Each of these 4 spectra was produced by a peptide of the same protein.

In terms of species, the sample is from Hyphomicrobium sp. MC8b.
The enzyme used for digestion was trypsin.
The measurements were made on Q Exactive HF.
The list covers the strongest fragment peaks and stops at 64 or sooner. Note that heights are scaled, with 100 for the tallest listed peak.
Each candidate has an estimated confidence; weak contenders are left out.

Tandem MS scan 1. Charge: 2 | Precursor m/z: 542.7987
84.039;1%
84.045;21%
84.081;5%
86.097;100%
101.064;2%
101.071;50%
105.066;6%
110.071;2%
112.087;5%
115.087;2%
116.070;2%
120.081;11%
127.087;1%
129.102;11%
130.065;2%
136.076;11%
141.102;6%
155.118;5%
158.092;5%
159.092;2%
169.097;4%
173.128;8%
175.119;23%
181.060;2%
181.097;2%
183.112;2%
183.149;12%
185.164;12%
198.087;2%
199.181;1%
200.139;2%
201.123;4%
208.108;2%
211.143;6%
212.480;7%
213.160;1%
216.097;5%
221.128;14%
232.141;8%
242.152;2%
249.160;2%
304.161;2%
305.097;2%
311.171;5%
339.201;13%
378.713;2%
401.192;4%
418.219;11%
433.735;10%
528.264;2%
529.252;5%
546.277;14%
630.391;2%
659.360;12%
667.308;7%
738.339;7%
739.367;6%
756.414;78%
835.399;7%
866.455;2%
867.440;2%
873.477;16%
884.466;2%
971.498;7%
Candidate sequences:
- ISQPIQWGR, 0.99
Assigned peaks: 86.097: immonium L/I | 756.414: y6 | 101.071: immonium Q | 175.119: y1 | 84.045: immonium Q-17 | 546.277: y4 | 339.201: QPI internal | 183.149: PI-28 internal | 659.360: y5 | 418.219: y3 | 173.128: a2 | 232.141: y2 | 971.498: y8 | 211.143: PI internal | 311.171: b3-18 | 216.097: SQ internal | 529.252: y4-17 | 112.087: immonium R-17 | 158.092: y1-17 | 401.192: y3-17 | 201.123: b2 | 159.092: immonium W | 183.112: b2-18 | 867.440: y7-17 | 884.466: y7 | 242.152: IQ internal | 528.264: y4-18 | 198.087: SQ-18 internal | 378.713: y6^2

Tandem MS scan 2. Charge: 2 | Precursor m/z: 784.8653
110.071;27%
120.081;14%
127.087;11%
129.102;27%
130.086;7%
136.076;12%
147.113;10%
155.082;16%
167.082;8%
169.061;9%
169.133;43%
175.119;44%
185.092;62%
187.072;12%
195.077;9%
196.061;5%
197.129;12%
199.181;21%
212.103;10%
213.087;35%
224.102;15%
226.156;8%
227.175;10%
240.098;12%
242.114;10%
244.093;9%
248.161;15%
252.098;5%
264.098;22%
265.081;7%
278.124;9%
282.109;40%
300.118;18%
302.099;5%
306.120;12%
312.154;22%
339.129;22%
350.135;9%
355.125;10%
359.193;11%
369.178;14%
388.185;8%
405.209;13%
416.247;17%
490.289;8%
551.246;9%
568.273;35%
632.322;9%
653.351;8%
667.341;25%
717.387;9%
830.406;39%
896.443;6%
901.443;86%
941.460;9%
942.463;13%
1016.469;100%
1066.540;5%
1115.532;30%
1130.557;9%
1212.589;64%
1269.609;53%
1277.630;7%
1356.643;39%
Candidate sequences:
- DPSGPVDAYVYTER, 0.99
Assigned peaks: 1016.469: y8 | 901.443: y7 | 1212.589: y10 | 185.092: a2 | 1269.609: y11 | 175.119: y1 | 169.133: PV-28 internal | 282.109: b3-18 | 830.406: y6 | 1356.643: y12 | 568.273: y4 | 213.087: b2 | 1115.532: y9 | 667.341: y5 | 339.129: b4-18 | 312.154: PVD internal | 300.118: b3 | 155.082: GP internal | 224.102: PSG-18 internal | 369.178: GPVD internal | 405.209: y3 | 136.076: immonium Y | 197.129: PV internal | 187.072: DA internal | 127.087: GP-28 internal | 242.114: PSG internal | 551.246: y4-17 | 350.135: DAY internal | 195.077: b2-18 | 388.185: y3-17

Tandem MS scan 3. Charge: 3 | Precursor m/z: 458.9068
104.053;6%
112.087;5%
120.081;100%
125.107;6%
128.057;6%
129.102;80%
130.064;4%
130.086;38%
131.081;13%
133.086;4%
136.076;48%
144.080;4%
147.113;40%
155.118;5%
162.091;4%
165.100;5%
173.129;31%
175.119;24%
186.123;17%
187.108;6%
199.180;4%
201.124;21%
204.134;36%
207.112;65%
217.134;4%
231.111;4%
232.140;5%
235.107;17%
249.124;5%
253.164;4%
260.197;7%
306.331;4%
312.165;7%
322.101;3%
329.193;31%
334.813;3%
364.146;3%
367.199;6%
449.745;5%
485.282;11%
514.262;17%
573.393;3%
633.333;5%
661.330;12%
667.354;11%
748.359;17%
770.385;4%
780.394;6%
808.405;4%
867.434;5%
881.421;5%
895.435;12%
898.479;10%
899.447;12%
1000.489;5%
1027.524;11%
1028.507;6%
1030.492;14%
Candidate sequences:
- LSFEIRDFYGK, 0.99
Assigned peaks: 120.081: immonium F | 129.102: y1-18 | 207.112: SF-28 internal | 136.076: immonium Y | 147.113: y1 | 130.086: y1-17 | 204.134: y2 | 173.129: a2 | 201.124: b2 | 186.123: y2-18 | 235.107: SF internal | 514.262: y4 | 1027.524: y8 | 898.479: y7 | 187.108: y2-17 | 367.199: y3 | 249.124: y4-17^2 | 449.745: y7^2 | 112.087: immonium R-17

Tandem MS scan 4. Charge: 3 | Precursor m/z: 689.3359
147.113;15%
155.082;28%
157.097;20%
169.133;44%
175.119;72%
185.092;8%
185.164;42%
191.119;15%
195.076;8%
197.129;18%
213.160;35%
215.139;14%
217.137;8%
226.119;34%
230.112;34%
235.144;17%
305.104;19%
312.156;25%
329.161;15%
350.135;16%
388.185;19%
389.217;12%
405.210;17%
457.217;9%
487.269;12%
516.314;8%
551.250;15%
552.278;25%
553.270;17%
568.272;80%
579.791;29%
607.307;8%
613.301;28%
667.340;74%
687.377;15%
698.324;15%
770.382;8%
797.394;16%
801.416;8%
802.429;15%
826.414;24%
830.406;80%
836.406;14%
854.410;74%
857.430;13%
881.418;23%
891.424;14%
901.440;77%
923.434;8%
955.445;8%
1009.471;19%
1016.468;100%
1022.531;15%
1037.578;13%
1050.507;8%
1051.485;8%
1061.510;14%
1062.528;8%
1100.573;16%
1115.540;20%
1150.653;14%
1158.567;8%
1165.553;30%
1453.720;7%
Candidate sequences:
- GVQGRDPSGPVDAYVYTER, 0.99
Assigned peaks: 1016.468: y8 | 568.272: y4 | 830.406: y6 | 901.440: y7 | 854.410: b9 | 667.340: y5 | 175.119: y1 | 169.133: PV-28 internal | 1165.553: b12 | 155.082: GP internal | 613.301: b6 | 312.156: PVD internal | 826.414: a9 | 157.097: b2 | 1115.540: y9 | 388.185: y3-17 | 197.129: PV internal | 405.210: y3 | 350.135: DAY internal | 797.394: b8 | 551.250: y4-17 | 836.406: b9-18 | 891.424: y16^2 | 457.217: QGRD internal | 955.445: y17^2 | 185.092: PS internal

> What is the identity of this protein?
Alpha-2-macroglobulin (SAMN04488557_0061, A0A1I7MTJ3, Hyphomicrobium facile).